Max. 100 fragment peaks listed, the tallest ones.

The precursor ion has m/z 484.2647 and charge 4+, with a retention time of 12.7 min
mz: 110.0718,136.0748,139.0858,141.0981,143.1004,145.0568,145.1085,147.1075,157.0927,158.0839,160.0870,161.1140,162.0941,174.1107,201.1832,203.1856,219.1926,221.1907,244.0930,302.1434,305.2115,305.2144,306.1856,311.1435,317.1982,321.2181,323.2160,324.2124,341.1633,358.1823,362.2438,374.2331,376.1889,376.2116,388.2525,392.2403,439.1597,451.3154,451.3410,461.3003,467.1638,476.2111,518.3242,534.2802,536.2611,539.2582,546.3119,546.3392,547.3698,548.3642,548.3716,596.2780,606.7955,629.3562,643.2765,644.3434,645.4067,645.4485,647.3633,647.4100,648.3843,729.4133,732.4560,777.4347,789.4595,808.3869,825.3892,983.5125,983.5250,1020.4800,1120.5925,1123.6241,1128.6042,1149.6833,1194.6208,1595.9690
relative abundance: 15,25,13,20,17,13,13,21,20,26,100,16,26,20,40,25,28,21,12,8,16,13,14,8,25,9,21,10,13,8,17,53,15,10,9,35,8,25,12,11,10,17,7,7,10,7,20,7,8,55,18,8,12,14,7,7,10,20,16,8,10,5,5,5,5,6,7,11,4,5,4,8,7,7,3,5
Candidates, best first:
1) [+304.2054]-SPGTPAGEGSGSPPK[+304.2054] (almost certain)
Monoisotopic mass: 1933.0366 Da
Share of listed intensity explained: 17%
Source protein: Alpha-adducin (Add1, Q9QYC0)
Protein positions: 355-369
Taxon: Mus musculus
Neutral mass: 1933.030 Da
Stretches of unproven order: P2-G3, P5-G11
Labelled peaks: cleaved tag (305.21), y3++ (323.22), b1 (392.24), y1 (451.32), a2 (461.30), a3 (518.32), b3 (546.31), y2 (548.37), b4-H2O (629.36), y11++ (644.34), b4 (647.36), y4 (732.46), b8-H2O (983.51)

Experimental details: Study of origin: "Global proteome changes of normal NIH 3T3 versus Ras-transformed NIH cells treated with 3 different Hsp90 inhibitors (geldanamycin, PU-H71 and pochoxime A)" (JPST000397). The sample was sourced from Mus musculus. Proteins were subjected to digestion with trypsin. Mass spectrometer used: TripleTOF 5600.